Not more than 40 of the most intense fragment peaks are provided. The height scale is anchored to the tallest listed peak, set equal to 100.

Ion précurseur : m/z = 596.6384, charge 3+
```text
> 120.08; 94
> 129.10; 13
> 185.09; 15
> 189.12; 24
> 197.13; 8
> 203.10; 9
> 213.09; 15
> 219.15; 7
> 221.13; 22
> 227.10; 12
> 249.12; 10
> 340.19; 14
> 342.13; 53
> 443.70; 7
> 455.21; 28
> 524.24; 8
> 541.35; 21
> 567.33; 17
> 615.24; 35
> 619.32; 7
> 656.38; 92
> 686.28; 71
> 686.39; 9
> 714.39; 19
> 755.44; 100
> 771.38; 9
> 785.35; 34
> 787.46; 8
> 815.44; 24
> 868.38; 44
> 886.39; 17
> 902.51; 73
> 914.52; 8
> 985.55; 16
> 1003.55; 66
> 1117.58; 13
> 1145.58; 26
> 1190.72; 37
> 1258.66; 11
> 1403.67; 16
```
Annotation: 189.12 y2; 541.35 y5; 656.38 y6; 755.44 y7; 902.51 y8; 1003.55 y9; 213.09 b2; 342.13 b3; 455.21 b4; 615.24 b5; 686.28 b6; 785.35 b7; 1403.67 b12; 985.55 y9-H2O; 868.38 b8-H2O; 185.09 a2; 197.13 int PV; 221.13 int TF-CO; 227.10 int PE; 249.12 int TF; 340.19 int PEL; 120.08 immonium F
Match: DPELC(cam)AVTFVDRPVIG [secure, 99%]
Molecular formula: C79H126N20O25S | Precursor error: +0.6 ppm | Intensity explained: 78% | Backbone bonds with an ion: 12 of 15

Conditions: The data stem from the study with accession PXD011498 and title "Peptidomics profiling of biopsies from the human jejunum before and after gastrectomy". The material is from Homo sapiens. Sample details: material: jejunum biopsy tissue; extract: peptides, guanidine HCl homogenate, acetonitrile precipitation, HLB solid phase extraction, reduced and alkylated. Protease digestion: not performed. Measurements were performed with Q Exactive as the instrument.